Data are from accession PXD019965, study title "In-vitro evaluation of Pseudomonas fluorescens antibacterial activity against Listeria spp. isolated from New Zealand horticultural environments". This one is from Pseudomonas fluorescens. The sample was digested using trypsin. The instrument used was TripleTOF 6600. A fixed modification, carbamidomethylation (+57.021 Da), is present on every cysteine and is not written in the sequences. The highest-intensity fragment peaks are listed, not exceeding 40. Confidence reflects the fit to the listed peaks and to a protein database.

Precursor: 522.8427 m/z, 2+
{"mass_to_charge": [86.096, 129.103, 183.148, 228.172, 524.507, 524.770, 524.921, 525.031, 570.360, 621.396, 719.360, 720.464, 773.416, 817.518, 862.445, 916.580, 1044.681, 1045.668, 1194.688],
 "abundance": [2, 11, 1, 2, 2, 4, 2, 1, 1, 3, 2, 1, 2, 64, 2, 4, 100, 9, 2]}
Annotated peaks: 621.396: y5, 720.464: y6, 817.518: y7, 916.580: y8, 228.172: b2, 129.103: y1-18, 1044.681: precursor, 86.096: imm. L/I
Leading candidate: KVPVILFTK (confidence 99%)
Modified residues: none
Formula: C52H89N11O11
Theoretical neutral mass: 1043.6743 Da
Precursor mass error: -3.3 ppm
Matched intensity: 87%
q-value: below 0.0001
Protein: Uroporphyrinogen decarboxylase (hemE, Q3KJ97)
Protein positions: 243-251